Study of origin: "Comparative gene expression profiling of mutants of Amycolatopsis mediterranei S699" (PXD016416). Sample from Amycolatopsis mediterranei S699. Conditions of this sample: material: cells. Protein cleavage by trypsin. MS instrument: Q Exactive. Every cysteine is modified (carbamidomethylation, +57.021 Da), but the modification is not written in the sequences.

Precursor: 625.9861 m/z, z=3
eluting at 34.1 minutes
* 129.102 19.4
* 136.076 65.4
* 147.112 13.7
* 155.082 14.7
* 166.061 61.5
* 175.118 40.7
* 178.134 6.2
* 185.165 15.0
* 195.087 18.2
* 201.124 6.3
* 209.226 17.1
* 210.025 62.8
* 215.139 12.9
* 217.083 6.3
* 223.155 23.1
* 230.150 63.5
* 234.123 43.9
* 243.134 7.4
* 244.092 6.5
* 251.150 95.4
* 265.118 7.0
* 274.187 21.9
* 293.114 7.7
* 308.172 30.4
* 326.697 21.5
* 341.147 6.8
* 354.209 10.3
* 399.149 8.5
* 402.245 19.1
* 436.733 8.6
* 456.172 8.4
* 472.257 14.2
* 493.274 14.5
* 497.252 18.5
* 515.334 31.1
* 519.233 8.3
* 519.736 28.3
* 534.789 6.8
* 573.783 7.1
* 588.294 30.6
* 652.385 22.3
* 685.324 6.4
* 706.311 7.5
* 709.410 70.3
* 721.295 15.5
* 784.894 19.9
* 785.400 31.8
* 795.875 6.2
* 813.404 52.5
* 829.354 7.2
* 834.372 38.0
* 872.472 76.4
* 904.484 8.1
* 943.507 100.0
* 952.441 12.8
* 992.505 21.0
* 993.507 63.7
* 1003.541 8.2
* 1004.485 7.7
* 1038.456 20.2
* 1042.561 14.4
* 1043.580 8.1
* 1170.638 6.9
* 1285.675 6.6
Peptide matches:
- IHGPGEDQVAYGHLQVR (prob. 0.99)
Modifications: none; Chemical formula: C82H126N26O25; Error: -1.2 ppm; Share of listed intensity explained: 58%; Bonds covered: 14 of 16; Species: Amycolatopsis mediterranei; Precursor neutral mass: 1874.936 Da; Order taken from the database: P4-E6
Explained peaks: 136.076 = Y immonium, 155.082 = internal GP, 175.118 = y1, 195.087 = internal HG, 223.155 = a2, 244.092 = internal DQ, 251.150 = b2, 274.187 = y2, 308.172 = b3, 326.697 = y5++, 341.147 = internal GPGE, 399.149 = internal PGED, 402.245 = y3, 472.257 = y8++, 515.334 = y4, 588.294 = y16+++, 652.385 = y5, 706.311 = b7, 709.410 = y6, 784.894 = y14++, 785.400 = y14++ M+1, 813.404 = y15++, 834.372 = b8, 872.472 = y7, 943.507 = y8, 1004.485 = b10, 1170.638 = y10, 1285.675 = y11